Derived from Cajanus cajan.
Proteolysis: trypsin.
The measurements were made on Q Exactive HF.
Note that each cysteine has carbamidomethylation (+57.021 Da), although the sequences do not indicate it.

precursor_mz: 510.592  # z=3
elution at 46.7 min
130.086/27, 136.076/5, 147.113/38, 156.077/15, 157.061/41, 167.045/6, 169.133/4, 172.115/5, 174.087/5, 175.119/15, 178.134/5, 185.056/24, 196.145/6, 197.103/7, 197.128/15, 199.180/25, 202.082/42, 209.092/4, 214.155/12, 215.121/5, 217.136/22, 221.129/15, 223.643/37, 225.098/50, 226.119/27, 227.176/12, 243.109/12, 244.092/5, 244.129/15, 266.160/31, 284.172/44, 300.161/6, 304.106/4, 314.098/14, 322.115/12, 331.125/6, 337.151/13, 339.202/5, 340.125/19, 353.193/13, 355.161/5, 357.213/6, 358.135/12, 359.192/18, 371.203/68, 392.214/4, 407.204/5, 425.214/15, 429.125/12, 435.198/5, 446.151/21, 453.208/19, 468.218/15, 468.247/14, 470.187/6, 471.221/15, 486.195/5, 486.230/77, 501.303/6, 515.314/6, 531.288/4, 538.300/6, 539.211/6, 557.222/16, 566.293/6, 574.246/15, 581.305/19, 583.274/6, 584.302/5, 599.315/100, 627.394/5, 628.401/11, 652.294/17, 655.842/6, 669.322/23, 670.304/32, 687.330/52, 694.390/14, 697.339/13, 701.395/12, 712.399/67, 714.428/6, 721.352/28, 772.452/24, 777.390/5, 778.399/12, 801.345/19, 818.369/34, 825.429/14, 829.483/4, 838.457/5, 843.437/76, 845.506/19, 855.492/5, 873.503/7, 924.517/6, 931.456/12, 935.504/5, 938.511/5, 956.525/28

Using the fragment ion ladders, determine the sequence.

A neutral mass of 1528.754 Da follows from the precursor at m/z 510.592 with charge 3+.

y series, C-terminal residue first, counted from water plus a proton (19.018):
y1 147.113: +128.095 = K
y2 284.172: +137.059 = H
y3 371.203: +87.031 = S
y4 486.230: +115.027 = D
y5 599.315: +113.085 = L/I
y6 712.399: +113.084 = L/I
y7 843.437: +131.038 = M
y8 956.525: +113.088 = L/I
Taking the last y ion from MH+ leaves 573.24 = a stretch of undetermined residues

b ladder, read from the N-terminal end, beginning with a proton (1.007):
b2 202.082: +201.075 = a gap that fits N + S (order open)
b3 331.125: +129.043 = E
b4 446.151: +115.026 = D
b5 574.246: +128.095 = K
b6 687.330: +113.084 = L/I
b7 818.369: +131.039 = M
b8 931.456: +113.087 = L/I

These singly charged ions give only part of the sequence: [201.075]EDKLMLLDSHK. L = Leu or Ile.

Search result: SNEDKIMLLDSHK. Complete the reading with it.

Gap 201.075 -> SN (201.075)
The peptide's calculated mass is 1528.756 Da.

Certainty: near certain
Matched peaks: y1 (147.11), y2 (284.17), y3 (371.20), y4 (486.23), y5 (599.32), y5^2+ (300.16), y6 (712.40), y7 (843.44), y8 (956.53), b2 (202.08), b3 (331.13), b4 (446.15), b5 (574.25), b6 (687.33), b7 (818.37), b8 (931.46), y1-17 (130.09), y2-18 (266.16), y3-18 (353.19), y4-18 (468.22), y5-18 (581.31), y6-18 (694.39), y7-18 (825.43), y8-18 (938.51), y11-18^2+ (655.84), b2-17 (185.06), b3-17 (314.10), b4-17 (429.13), b5-17 (557.22), b6-18 (669.32), b6-17 (670.30), b7-17 (801.35), a2 (174.09), int SH-28 (197.10), int LL-28 (199.18), int SH (225.10), int LL (227.18), int NE (244.09), int DK (244.13), int DSH-18 (322.12), int DSH (340.13), int DKI (357.21), int LDSH (453.21)